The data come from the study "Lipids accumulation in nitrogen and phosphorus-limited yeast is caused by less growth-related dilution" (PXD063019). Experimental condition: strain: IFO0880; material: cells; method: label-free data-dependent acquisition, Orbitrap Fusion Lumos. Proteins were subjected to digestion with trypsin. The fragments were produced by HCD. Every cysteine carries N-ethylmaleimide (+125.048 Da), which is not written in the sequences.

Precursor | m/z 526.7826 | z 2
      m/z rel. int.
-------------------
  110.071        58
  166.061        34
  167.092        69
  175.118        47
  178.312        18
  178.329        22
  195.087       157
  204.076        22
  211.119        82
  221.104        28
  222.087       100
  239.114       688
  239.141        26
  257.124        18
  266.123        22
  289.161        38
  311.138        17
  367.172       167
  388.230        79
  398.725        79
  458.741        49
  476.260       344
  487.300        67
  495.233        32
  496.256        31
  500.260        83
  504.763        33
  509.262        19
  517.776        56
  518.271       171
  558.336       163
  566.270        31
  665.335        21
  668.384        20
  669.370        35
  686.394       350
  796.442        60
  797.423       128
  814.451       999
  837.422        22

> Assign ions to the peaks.
110.071 (Imm-H); 175.118 (y1); 211.119 (a2); 221.104 (b2-H2O); 239.114 (b2); 257.124 (internal QQ); 266.123 (internal HQ); 289.161 (y2); 367.172 (b3); 388.230 (y3); 476.260 (y8++); 487.300 (y4); 495.233 (b4); 517.776 (precursor-H2O++); 518.271 (precursor-NH3++); 558.336 (y5); 566.270 (b5); 665.335 (b6); 669.370 (y6-NH3); 686.394 (y6); 797.423 (y7-NH3); 814.451 (y7)

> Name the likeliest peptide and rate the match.
THQQAVVNR (0.99)

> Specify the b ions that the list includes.
b2, b3, b4, b5 and b6.

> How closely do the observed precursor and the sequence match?
The error is -1.6 ppm, given a calculated m/z of 526.7834.